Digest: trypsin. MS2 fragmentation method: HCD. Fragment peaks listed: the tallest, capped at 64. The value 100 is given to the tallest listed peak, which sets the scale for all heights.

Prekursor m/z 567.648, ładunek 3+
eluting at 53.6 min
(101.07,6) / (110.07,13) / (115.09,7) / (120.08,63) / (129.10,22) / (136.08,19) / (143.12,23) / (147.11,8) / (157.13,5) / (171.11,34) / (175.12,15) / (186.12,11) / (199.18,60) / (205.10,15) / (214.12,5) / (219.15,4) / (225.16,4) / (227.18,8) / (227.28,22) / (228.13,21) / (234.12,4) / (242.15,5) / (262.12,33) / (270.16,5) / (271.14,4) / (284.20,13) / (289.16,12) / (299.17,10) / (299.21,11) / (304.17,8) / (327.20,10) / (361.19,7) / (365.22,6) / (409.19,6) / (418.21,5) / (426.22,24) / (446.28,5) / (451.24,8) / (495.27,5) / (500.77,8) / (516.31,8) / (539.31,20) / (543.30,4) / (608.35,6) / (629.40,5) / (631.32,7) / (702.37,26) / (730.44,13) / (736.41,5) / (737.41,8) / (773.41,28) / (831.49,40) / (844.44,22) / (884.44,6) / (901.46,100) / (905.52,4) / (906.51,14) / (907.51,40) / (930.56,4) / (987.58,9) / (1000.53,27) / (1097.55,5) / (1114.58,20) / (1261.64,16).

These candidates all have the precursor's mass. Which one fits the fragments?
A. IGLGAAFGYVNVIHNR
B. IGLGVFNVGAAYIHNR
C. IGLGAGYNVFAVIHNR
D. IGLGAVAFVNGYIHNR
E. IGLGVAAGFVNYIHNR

Final answer: B, IGLGVFNVGAAYIHNR.

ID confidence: 99%
Marked peaks: {"y8": 901.46, "immonium F": 120.08, "b2": 171.11, "internal-FN": 262.12, "y6": 773.41, "y9": 1000.53, "y5": 702.37, "y3": 426.22, "a2": 143.12, "y7": 844.44, "internal-GLG": 228.13, "y10": 1114.58, "y4": 539.31, "immonium Y": 136.08, "y11": 1261.64, "y1": 175.12, "b3": 284.20, "immonium H": 110.07, "y2": 289.16, "internal-NV-28": 186.12, "internal-GLGV": 327.20, "internal-VGAA": 299.17, "y8^2+": 451.24, "internal-GVF": 304.17, "y9^2+": 500.77, "internal-VFN": 361.19, "y11^2+": 631.32, "y3-17": 409.19, "y8-17": 884.44, "internal-NV": 214.12, "y4^2+": 270.16, "internal-GVFN": 418.21, "y10-17": 1097.55, "internal-NVG": 271.14, "internal-FN-28": 234.12}